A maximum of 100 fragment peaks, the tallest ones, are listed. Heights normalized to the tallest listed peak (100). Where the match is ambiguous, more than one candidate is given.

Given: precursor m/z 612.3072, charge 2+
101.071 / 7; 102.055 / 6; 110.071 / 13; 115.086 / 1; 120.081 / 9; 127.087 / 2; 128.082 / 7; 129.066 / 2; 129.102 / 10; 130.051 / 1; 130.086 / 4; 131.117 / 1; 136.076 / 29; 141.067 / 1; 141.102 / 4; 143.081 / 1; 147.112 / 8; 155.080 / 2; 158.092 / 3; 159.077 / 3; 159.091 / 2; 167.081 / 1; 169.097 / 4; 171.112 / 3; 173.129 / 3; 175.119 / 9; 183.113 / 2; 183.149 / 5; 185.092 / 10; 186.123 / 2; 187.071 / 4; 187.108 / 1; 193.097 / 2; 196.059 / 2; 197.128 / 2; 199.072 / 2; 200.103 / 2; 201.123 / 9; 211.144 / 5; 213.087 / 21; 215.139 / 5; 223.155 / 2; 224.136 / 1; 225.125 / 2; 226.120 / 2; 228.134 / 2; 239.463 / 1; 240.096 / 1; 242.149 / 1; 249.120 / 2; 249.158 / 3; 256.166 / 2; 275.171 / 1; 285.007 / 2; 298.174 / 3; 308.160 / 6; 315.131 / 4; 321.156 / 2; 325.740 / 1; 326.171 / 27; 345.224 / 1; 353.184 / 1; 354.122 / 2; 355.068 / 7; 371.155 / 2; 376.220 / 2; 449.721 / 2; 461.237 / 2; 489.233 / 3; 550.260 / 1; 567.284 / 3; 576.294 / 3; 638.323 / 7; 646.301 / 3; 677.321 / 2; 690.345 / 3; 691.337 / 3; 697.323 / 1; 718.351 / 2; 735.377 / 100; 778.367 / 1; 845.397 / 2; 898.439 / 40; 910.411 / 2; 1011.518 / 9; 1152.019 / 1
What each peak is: 175.119 y1 +R | 567.284 y4 +TQY | 638.323 y5 +A | 735.377 y6 +P | 898.439 y7 +Y | 449.721 y7^2+ | 1011.518 y8 +I | 213.087 b2 +DP | 326.171 b3 +I | 489.233 b4 +Y | 158.092 y1-NH3 | 321.156 y2-NH3 | 550.260 y4-NH3 | 718.351 y6-NH3 | 308.160 b3-H2O | 185.092 a2 | 298.174 a3 | 461.237 a4 | 141.102 PA-CO internal | 169.097 PA internal | 183.149 PI-CO internal | 211.144 PI internal | 101.071 Q immonium | 136.076 Y immonium
Best match: DPIYPATQYR
Estimated confidence: confident
Modified residues: none
Error: +1.3 ppm
Cleavages seen: 6 of 9
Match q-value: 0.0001
Protein match: Titin isoform X1 (ttn.1, A0AC58GHJ4)
Organism: Danio rerio

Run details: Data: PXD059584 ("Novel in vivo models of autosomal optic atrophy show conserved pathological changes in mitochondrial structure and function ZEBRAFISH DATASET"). Source organism: Danio rerio. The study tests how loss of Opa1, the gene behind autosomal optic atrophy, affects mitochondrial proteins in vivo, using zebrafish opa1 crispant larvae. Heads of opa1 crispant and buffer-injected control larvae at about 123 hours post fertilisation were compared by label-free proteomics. Sample conditions: material: larval heads. The peptides come from proteins digested with trypsin. Source instrument: Q Exactive. Fragments with a clear isotope pattern were recalculated as singly charged ions.